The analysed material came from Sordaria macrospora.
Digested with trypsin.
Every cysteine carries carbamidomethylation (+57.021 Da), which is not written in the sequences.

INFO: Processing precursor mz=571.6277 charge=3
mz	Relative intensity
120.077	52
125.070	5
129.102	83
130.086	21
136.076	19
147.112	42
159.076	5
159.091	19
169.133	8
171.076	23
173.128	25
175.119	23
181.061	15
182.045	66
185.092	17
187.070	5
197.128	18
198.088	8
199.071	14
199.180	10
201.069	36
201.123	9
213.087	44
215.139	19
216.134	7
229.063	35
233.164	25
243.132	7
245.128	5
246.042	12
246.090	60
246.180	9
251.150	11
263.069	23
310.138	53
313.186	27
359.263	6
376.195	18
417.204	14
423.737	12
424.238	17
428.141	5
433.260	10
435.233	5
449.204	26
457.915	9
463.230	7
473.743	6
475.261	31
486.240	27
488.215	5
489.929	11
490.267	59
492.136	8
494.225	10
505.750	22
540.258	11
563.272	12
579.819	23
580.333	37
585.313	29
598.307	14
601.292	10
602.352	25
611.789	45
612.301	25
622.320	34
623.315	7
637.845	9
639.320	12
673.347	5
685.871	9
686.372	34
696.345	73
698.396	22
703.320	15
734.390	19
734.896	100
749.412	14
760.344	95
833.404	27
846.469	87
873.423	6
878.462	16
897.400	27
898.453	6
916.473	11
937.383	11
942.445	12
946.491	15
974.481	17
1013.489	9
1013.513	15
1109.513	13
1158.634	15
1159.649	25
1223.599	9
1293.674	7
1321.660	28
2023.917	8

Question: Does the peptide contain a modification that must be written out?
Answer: Nope.

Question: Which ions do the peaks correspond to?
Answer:
y(1)-H2O	129.102
y(1)-NH3	130.086
y(1)	147.112
b(2)-NH3	229.063
b(2)	246.090
y(2)	246.180
y(3)	359.263
y(8)^2	423.737
y(14)^3	489.929
y(11)^2	579.819
y(6)-NH3	585.313
y(6)	602.352
y(13)^2	685.871
y(14)^2	734.390
y(7)	749.412
y(8)	846.469
y(11)	1158.634

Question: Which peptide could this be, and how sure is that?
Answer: MNPPDPSKPFGGELVK (near certain, 99%)
Probable second peptide in the scan: DM(ox)NDPDIHGYFM(ox)AR [z=3] - y(1) 175.119, b(2) 263.069, b(4) 492.136, y(4) 540.258, y(5) 703.320, y(6) 760.344, y(7) 897.400